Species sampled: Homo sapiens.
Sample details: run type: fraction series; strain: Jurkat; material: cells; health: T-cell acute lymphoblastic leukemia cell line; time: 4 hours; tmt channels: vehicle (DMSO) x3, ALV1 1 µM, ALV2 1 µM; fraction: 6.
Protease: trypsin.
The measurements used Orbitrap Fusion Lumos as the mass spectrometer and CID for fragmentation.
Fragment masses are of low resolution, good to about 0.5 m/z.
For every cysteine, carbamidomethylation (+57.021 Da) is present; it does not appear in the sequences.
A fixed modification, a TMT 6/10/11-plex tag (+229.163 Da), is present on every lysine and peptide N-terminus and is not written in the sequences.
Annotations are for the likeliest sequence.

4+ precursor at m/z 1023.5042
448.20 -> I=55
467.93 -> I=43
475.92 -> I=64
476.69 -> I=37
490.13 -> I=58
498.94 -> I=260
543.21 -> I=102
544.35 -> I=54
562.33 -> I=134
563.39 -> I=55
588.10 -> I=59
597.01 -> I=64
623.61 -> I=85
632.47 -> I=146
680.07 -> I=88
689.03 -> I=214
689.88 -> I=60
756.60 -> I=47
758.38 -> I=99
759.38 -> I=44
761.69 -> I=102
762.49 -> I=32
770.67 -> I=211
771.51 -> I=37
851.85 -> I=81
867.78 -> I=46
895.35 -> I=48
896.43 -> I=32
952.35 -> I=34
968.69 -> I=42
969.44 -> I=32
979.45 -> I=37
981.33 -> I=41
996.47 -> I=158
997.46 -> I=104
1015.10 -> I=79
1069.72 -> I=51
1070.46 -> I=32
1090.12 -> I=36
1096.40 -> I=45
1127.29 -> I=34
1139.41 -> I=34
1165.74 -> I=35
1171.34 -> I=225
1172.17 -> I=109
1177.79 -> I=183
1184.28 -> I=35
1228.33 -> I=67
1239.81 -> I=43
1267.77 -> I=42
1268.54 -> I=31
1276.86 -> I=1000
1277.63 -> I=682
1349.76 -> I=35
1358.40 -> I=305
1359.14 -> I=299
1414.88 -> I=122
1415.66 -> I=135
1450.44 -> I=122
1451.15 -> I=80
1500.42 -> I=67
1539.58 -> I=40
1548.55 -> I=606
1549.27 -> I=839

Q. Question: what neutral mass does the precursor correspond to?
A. 4089.988 Da, obtained as 4 × (m/z − 1.00728).

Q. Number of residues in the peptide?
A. A total of 29 residues.

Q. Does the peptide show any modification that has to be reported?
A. None to report.

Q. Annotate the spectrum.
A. y2 +WK at 562.33, y13 2+ at 1069.72, y14 2+ +D at 1127.29, y16 2+ +DS at 1228.33, y17 2+ +P at 1276.86, y18 2+ +Y at 1358.40, y19 2+ +L at 1414.88, y20 2+ +A at 1450.44, y22 2+ +PV at 1548.55, b3 +TPD at 543.21, b5 +TN at 758.38, b6 +H at 895.35, b6 2+ at 448.20, b7 +T at 996.47, b7 2+ at 498.94, b9 2+ +PV at 597.01, b10 2+ +A at 632.47, b11 2+ +L at 689.03, b12 2+ +Y at 770.67, b7-NH3 at 979.45, b11-H2O 2+ at 680.07, b19 3+ or y17 3+ at 851.85, y2 isotope at 563.39, b5 isotope at 759.38, b6 isotope at 896.43, b7 isotope at 997.46

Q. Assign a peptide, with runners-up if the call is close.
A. TPDTNHTPVALYPDSDLEKEEEESEEDWK (0.99)

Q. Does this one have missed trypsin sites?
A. 1 (after K19).

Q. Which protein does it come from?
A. NF-kappa-B inhibitor beta (NFKBIB, Q15653), residues 169 to 197.